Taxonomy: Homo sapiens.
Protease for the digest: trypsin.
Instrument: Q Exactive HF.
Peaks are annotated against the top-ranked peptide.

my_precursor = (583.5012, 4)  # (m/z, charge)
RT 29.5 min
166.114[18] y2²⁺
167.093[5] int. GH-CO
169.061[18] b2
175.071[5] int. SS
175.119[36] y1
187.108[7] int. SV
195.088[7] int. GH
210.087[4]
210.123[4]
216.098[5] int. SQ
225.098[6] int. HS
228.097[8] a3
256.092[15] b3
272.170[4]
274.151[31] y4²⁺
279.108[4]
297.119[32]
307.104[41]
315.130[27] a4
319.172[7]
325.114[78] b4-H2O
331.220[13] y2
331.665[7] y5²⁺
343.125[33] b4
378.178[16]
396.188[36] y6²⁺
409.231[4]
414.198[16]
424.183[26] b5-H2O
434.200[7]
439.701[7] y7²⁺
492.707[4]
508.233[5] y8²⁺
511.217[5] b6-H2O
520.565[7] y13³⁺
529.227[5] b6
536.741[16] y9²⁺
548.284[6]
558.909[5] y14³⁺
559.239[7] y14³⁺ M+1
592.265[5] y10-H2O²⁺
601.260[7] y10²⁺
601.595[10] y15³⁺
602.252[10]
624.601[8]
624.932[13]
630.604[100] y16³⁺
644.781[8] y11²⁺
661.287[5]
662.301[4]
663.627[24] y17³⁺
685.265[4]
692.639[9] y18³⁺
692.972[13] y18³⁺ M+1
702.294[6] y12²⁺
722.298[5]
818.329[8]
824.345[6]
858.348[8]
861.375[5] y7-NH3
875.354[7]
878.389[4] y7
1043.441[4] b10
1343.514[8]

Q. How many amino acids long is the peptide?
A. Peptide length = 21 residues.

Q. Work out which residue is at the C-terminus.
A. Arginine (R).

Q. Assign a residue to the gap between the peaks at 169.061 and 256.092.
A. The match is serine (S): gap 87.031, residue mass 87.032.

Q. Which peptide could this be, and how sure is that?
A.
1. [Gln->pyro-Glu]-QGSSVSQDRDSEGHSEDSERR, probability 0.99

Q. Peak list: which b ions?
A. b2, b3, b4, b6 and b10.

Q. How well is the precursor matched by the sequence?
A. Calculation gives m/z 583.5012, hence an error of +0.1 ppm.

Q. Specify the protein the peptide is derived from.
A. Filaggrin (FLG, P20930), residues 1590 to 1610.